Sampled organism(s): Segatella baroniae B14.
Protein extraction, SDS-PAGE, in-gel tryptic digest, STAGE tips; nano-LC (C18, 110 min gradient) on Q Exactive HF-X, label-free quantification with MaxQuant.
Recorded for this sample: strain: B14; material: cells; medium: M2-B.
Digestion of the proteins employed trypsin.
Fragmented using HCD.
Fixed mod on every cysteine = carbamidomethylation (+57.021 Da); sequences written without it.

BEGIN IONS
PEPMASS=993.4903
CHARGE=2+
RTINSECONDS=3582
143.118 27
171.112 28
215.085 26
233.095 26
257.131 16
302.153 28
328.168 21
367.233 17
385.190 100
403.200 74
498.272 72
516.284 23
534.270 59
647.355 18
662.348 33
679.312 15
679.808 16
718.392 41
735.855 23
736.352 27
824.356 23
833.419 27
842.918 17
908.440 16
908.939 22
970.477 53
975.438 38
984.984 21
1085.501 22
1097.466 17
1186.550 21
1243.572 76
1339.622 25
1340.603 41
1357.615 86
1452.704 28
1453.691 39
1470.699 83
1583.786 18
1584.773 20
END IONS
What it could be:
1. AVMTILNGTDHDAICQVK: 99%
Chemical formula: C83H140N24O28S2
Bond coverage: 13 of 17
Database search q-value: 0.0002
Protein: Putative glycosyl hydrolase, family 13 (PBR_0338, D8DXY9)
Position in protein: 580-597
Precursor neutral mass: 1984.966 Da
Residues the ladder does not order: A1-V2, C15-K18
Assigned peaks: {"534.270": "y_4", "647.355": "y_5 +I", "718.392": "y_6 +A", "833.419": "y_7 +D", "970.477": "y_8 +H", "1085.501": "y_9 +D", "1186.550": "y_10 +T", "1243.572": "y_11 +G", "1357.615": "y_12 +N", "679.312": "y_12^2", "1470.699": "y_13 +L", "735.855": "y_13^2", "1583.786": "y_14 +I", "842.918": "y_15^2 +T", "908.440": "y_16^2 +M", "171.112": "b_2 +AV", "302.153": "b_3 +M", "403.200": "b_4 +T", "516.284": "b_5 +I", "1339.622": "b_13", "1452.704": "b_14 +I", "385.190": "b_4-H2O", "498.272": "b_5-H2O", "143.118": "a_2", "984.984": "precursor-NH3^2", "215.085": "internal-MT-H2O", "233.095": "internal-MT", "679.808": "y_12^2 13C", "736.352": "y_13^2 13C", "908.939": "y_16^2 13C"}